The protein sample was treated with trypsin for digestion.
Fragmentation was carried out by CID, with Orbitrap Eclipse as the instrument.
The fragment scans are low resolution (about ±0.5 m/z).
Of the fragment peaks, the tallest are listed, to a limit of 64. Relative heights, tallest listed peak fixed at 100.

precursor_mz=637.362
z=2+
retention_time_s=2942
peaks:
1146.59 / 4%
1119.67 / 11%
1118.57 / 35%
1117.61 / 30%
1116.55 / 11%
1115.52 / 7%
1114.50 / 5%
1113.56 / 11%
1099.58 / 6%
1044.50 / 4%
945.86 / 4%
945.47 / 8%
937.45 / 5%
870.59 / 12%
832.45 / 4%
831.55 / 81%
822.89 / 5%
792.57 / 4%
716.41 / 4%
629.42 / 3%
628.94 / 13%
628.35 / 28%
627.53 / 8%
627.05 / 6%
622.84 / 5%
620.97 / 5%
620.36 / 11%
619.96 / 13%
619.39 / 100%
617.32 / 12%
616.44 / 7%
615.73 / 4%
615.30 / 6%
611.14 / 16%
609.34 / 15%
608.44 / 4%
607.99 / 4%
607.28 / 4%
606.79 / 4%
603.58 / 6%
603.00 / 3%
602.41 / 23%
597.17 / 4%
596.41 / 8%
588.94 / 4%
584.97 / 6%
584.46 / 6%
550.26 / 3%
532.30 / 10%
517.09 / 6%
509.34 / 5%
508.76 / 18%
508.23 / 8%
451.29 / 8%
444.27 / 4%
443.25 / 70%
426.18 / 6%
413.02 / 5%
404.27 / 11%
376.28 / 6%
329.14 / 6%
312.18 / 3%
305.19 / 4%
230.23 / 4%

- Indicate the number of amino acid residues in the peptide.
  9 residues long.

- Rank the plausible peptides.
  [TMTpro]-VQIADNPGR, probability 99%

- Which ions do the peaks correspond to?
  * 329.14 = y3 +PGR
* 443.25 = y4 +N
* 870.59 = y8
* 404.27 = b1 +[TMTpro]-V
* 532.30 = b2 +Q
* 716.41 = b4 +IA
* 831.55 = b5 +D
* 945.47 = b6 +N
* 1099.58 = b8 +PG
* 312.18 = y3-NH3
* 426.18 = y4-NH3
* 611.14 = y6-H2O
* 627.53 = b3-H2O
* 376.28 = a1
* 617.32 = a3
* 444.27 = y4 M+1
* 832.45 = b5 M+1

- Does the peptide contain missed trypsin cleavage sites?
  No missed sites.

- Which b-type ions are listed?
  b1, b2, b4, b5, b6 and b8.